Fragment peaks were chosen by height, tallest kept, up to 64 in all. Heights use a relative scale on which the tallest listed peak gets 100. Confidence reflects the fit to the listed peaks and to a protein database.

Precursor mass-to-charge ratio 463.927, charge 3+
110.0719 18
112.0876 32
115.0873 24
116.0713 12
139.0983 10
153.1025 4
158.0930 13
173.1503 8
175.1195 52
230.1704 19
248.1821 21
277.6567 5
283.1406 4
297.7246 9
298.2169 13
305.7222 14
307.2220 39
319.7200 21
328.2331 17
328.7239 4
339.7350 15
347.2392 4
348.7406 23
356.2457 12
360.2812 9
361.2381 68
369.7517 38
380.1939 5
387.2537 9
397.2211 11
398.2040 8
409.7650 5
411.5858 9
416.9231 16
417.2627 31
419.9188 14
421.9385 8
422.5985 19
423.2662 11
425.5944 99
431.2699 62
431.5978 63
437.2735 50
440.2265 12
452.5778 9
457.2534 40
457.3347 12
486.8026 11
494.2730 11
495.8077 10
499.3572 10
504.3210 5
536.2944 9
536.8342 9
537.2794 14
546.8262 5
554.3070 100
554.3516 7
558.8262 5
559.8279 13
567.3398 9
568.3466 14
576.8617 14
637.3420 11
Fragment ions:
175.1195 y1
457.2534 y4
554.3070 y5
277.6567 y5(2+)
499.3572 b2
328.2331 b3(2+)
158.0930 y1-NH3
440.2265 y4-NH3
537.2794 y5-NH3
637.3420 y6-H3PO4
319.7200 b3-NH3(2+)
369.7517 b4-H3PO4(2+)
431.2699 parent-H3PO4(3+)
283.1406 int(PGQ)
380.1939 int(PPGQ)
112.0876 imm R-NH3
230.1704 cleaved tag
Peptide call: (tmt)-LRRT(ph)PPGQR
Confidence: confident
Modifications: a TMT 6/10/11-plex tag on the N-terminus and phosphorylation on T4
Elemental formula: C53[13C]4H102N20[15N]O17P
Backbone bonds with an ion: 5 of 8
Protein match: Striated muscle-specific serine/threonine-protein kinase (Speg, Q62407)
Protein positions: 2420-2428
Neutral mass: 1388.759 Da
Stretches of unproven order: L1-R2, P6-Q8

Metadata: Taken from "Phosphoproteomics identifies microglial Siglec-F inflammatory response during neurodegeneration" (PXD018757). Sample source (organism): Mus musculus. Recorded for this sample: method: TMT labelled, phosphopeptide enrichment, LC-MS/MS. The peptides come from proteins digested with trypsin. Ion dissociation was performed by HCD.